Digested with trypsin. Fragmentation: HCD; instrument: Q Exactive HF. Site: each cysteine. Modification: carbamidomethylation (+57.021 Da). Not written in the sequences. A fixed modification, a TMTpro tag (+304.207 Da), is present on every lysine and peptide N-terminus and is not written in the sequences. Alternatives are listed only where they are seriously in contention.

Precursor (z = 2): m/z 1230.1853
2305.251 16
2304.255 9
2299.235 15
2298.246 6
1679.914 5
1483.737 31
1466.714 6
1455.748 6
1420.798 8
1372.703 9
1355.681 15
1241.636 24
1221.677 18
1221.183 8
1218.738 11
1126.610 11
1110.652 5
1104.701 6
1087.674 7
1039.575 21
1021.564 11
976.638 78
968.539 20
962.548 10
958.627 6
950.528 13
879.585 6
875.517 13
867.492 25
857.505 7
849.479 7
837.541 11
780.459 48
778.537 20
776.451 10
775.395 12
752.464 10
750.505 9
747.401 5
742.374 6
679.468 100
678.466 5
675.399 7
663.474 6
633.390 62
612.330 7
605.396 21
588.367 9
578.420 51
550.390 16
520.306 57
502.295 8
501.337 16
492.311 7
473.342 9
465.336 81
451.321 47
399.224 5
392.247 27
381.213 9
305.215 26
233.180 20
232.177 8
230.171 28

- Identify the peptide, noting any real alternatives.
  PVSSTVSGTTQSWSSLVK (0.99)

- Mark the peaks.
  tag ion (305.215) | y1+ (451.321) | a2+ (473.342) | b2+ (501.337) | y2+ (550.390) | b3+ (588.367) | y3+ (663.474) | b4+ (675.399) | y4+ (750.505) | b5+ (776.451) | y5+ (837.541) | b6-H2O+ (857.505) | b6+ (875.517) | b7+ (962.548) | y7+ (1110.652) | precursor-H2O++ (1221.183) | b10+ (1221.677)

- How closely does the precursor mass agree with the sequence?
  Taking 1230.1855 as the calculated m/z, the error equals -0.2 ppm.